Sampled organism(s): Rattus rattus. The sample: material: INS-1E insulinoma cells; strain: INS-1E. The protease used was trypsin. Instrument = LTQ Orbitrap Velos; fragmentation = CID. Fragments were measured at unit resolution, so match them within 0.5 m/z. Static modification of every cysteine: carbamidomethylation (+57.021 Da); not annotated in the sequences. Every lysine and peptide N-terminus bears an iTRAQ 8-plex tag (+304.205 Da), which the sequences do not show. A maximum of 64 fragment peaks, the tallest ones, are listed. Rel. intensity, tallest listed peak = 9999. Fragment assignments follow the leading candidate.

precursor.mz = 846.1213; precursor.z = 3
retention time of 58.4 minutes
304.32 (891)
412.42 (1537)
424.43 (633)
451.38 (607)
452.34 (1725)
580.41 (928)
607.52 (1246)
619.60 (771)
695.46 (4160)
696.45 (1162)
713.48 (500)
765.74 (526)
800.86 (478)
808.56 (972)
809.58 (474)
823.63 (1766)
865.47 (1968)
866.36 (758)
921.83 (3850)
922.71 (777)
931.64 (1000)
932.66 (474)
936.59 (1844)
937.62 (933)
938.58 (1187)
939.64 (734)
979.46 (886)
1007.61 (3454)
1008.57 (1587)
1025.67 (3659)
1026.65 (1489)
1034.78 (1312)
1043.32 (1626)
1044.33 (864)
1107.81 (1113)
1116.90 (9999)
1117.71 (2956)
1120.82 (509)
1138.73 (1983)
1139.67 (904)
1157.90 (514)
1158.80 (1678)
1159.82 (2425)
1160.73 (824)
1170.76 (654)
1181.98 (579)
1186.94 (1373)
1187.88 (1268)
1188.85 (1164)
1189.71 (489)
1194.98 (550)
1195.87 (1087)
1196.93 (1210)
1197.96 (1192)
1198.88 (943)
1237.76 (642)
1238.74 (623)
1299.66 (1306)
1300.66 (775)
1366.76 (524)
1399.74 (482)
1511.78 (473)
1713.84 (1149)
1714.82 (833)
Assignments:
y2^2 304.32
y4^2 412.42
a1 424.43
b1 452.34
b2 580.41
y2 607.52
y8^2 619.60
b3 695.46
b3 M+1 696.45
y10^2 765.74
y11^2 800.86
b4 808.56
b4 M+1 809.58
y4 823.63
b5 865.47
b5 M+1 866.36
y14^2 921.83
b6 936.59
b6 M+1 937.62
y5 938.58
y5 M+1 939.64
y15^2 979.46
b7 1007.61
y6 1025.67
y6 M+1 1026.65
y16^2 1043.32
y7-H2O 1120.82
y7 1138.73
y7 M+1 1139.67
b8 1170.76
b16^2 1181.98
y8 1237.76
y8 M+1 1238.74
b9 1299.66
b9 M+1 1300.66
y9 1366.76
b13 1713.84
b13 M+1 1714.82
Best candidate: FQDLGAAYEVLSDSEKR 99%
Molecular formula: C98[13C]14H178N28[15N]2O36
Precursor mass error: -0.4 ppm
Intensity explained: 58%
Bonds covered: 15 of 16
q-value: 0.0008
Source protein: DnaJ homolog subfamily B member 11 (Dnajb11, Q6TUG0)
Protein positions: 67-83
Observed mass: 2535.342 Da
Order not shown by the fragments: S14-E15